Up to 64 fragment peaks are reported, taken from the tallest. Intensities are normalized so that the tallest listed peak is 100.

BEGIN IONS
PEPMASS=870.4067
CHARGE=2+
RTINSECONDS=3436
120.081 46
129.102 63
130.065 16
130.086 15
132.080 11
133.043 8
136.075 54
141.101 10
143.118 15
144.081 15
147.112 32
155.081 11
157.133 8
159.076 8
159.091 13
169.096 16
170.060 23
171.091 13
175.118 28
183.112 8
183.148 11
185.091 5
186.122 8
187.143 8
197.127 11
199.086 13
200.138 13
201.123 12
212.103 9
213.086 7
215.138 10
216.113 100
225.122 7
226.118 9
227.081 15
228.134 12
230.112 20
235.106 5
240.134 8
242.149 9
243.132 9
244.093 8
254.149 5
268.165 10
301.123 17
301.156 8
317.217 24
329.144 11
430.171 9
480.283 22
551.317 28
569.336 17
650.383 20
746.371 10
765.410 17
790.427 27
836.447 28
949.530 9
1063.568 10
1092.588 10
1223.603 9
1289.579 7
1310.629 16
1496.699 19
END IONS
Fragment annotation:
147.112,y(1)
317.217,y(3)
480.283,y(4)
551.317,y(5)
650.383,y(6)
765.410,y(7)
836.447,y(8)
949.530,y(9)
1063.568,y(10)
1223.603,y(11)
1310.629,y(12)
1496.699,y(14)
430.171,b(3)
129.102,y(1)-18
130.086,y(1)-17
216.113,a(1)
200.138,int NL-28
228.134,int NL
235.106,int AY
133.043,Imm-C(cam)
136.075,Imm-Y
159.091,Imm-W
Rank 1: (+57.02)-WGESC(+57.02)NLADVAYGIK, 0.60; or WGE(+57.02)SC(+57.02)NLADVAYGIK, 0.15; or none of these, 0.25
Precursor neutral mass: 1738.799 Da

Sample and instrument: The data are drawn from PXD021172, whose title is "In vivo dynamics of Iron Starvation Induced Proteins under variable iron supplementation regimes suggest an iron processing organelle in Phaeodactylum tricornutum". The origin of the sample is Phaeodactylum tricornutum. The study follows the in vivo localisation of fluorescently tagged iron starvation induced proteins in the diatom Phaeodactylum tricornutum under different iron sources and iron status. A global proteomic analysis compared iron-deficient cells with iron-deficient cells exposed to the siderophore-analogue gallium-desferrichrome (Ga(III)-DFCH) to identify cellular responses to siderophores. The digesting enzyme was trypsin. Instrument used: Q Exactive Plus.